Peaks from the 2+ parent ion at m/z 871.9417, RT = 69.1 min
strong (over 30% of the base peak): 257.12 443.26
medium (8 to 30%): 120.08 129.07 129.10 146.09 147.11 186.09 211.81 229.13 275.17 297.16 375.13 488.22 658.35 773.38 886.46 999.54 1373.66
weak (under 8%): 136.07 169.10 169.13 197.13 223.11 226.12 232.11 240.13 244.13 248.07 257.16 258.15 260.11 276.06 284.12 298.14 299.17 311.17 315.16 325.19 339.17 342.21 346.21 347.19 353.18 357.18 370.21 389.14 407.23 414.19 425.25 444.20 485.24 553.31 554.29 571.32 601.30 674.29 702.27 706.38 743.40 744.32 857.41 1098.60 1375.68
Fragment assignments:
147.11  y1 +K
275.17  y2 +Q
346.21  y3 +A
443.26  y4 +P
571.32  y5 +Q
658.35  y6 +S
773.38  y7 +D
886.46  y8 +I
999.54  y9 +I
1098.60  y10 +V
1373.66  y12 +DC(+57.02)
129.07  b2 +AG
257.12  b3 +Q
370.21  b4 +I
485.24  b5 +D
744.32  b7 +C(+57.02)V
857.41  b8 +I
129.10  y1-H2O
257.16  y2-H2O
258.15  y2-NH3
425.25  y4-H2O
554.29  y5-NH3
353.18  b4-NH3
229.13  a3
342.21  a4
169.10  int. PA
186.09  int. GQ
226.12  int. QP
232.11  int. C(+57.02)V-CO
248.07  int. DC(+57.02)-CO
260.11  int. C(+57.02)V
276.06  int. DC(+57.02)
297.16  int. QPA
299.17  int. GQI
357.18  int. QID
375.13  int. DC(+57.02)V
389.14  int. IDC(+57.02)
414.19  int. GQID
444.20  int. IDSQ
488.22  int. IDC(+57.02)V
Shortlist:
1. AGQIDC(+57.02)VIIDSQPAQK (99%)
Modifications: carbamidomethylation on C6
Molecular formula: C73H123N21O26S
Theoretical neutral mass: 1741.8669 Da
Mass error: +1.1 ppm
Intensity explained: 82%
Backbone bonds with an ion: 14 of 15

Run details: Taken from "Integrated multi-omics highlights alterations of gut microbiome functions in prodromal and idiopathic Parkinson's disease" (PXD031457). The sample: organism: human gut metagenome; material: feces. The digest was prepared with trypsin. Instrument: Q Exactive HF.